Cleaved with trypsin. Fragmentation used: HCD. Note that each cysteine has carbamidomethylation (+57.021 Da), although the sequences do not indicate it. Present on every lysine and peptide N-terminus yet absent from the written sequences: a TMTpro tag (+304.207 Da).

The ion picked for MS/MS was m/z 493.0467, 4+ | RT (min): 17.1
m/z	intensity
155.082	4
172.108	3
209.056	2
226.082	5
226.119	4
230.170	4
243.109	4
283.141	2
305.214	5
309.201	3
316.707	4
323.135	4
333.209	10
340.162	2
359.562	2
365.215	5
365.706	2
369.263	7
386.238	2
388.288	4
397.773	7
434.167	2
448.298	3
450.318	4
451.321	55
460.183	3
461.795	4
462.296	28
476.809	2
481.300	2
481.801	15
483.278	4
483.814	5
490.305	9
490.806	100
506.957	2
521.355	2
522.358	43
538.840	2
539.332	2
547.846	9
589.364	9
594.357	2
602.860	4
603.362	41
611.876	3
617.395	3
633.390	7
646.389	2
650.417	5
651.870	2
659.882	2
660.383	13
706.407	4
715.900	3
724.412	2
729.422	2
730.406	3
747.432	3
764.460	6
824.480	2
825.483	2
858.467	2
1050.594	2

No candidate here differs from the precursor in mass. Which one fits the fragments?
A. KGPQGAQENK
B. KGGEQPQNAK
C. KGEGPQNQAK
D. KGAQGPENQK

Answer C: KGEGPQNQAK.

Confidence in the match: very high, 99%
What each peak is: GP internal = 155.082 | PQ internal = 226.119 | QN internal = 243.109 | GPQ internal = 283.141 | whole tag = 305.214 | PQN internal = 340.162 | b1(2+) = 369.263 | b2(2+) = 397.773 | y1 = 451.321 | b3(2+) = 462.296 | b4-H2O(2+) = 481.801 | b4(2+) = 490.806 | y2 = 522.358 | b5(2+) = 539.332 | b6-H2O(2+) = 594.357 | b6(2+) = 603.362 | y3-NH3 = 633.390 | y3 = 650.417 | b7-NH3(2+) = 651.870 | b7(2+) = 660.383 | b8-NH3(2+) = 715.900 | b8(2+) = 724.412 | y4-NH3 = 747.432 | y4 = 764.460